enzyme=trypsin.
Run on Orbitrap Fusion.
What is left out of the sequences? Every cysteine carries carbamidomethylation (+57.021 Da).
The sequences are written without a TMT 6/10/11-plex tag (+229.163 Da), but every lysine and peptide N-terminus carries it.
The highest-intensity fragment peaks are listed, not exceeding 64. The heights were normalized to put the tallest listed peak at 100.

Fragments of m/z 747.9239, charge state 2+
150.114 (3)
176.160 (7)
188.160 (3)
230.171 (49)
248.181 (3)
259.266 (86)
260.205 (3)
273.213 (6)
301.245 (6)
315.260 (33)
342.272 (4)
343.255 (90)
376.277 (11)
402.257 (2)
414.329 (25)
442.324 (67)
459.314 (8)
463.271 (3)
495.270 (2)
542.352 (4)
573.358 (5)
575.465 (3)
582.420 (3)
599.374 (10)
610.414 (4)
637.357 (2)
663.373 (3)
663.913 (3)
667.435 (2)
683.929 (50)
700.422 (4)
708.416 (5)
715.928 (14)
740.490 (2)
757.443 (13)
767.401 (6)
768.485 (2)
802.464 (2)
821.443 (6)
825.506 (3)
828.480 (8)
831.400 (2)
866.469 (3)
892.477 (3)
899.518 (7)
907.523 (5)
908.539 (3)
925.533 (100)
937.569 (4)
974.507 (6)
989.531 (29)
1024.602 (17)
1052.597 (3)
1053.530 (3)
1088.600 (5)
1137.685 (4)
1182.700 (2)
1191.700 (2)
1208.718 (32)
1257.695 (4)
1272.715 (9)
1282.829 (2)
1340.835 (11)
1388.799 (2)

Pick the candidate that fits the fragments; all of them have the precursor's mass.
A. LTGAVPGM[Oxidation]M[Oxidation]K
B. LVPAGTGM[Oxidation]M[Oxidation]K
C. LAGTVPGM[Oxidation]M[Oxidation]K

Option B.

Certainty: confident, 99%
What each peak is:
- 376.277: y1
- 1053.530: y8
- 343.255: b1
- 442.324: b2
- 610.414: b4
- 667.435: b5
- 768.485: b6
- 825.506: b7
- 459.314: y2-64
- 663.373: y4-64
- 821.443: y6-64
- 892.477: y7-64
- 989.531: y8-64
- 1088.600: y9-64
- 908.539: b8-64
- 315.260: a1
- 414.329: a2
- 582.420: a4
- 740.490: a6
- 715.928: p-64^2
- 230.171: cleaved tag